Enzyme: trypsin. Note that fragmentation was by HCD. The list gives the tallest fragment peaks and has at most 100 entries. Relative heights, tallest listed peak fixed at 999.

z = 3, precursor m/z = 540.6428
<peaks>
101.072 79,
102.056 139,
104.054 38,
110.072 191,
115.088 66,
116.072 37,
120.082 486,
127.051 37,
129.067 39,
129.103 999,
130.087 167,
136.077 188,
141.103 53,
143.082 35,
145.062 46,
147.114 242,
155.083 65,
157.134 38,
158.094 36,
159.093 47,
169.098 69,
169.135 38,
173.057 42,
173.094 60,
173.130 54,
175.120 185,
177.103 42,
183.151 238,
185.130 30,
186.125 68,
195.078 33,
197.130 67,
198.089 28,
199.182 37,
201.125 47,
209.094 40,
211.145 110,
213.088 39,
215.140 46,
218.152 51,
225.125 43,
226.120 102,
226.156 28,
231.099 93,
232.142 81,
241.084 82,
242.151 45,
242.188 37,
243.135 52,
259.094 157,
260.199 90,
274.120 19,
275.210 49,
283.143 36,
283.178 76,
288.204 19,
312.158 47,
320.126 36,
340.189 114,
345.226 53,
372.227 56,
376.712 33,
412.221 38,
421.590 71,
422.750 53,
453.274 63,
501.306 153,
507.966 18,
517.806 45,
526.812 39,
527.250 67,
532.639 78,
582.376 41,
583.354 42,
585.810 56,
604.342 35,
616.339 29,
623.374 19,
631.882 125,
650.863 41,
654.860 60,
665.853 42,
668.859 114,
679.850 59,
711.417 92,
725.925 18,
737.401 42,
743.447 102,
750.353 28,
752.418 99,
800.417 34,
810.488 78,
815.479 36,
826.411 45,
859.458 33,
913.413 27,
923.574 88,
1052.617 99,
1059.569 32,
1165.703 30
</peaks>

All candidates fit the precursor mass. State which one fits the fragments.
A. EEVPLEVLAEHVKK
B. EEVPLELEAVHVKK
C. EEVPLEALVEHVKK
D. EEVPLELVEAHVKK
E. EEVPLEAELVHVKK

Answer D: EEVPLELVEAHVKK. For the b and y ions, the match counts are 11 for A, 11 for B, 10 for C, 13 for D and 10 for E.

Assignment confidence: 0.99
Explained peaks: 102.06 (a1+) | 110.07 (H immonium) | 129.10 (y1-H2O+) | 130.09 (y1-NH3+) | 147.11 (y1+) | 231.10 (a2+) | 241.08 (b2-H2O+) | 259.09 (b2+) | 275.21 (y2+) | 283.18 (y5-NH3++) | 340.19 (int(PLE)) | 421.59 (y11+++) | 453.27 (int(PLEL)) | 517.81 (y9-H2O++) | 526.81 (y9++) | 582.38 (y5+) | 583.35 (y10++) | 623.37 (y11-NH3++) | 631.88 (y11++) | 711.42 (y6+) | 737.40 (b13++) | 810.49 (y7+) | 923.57 (y8+) | 1052.62 (y9+) | 1165.70 (y10+)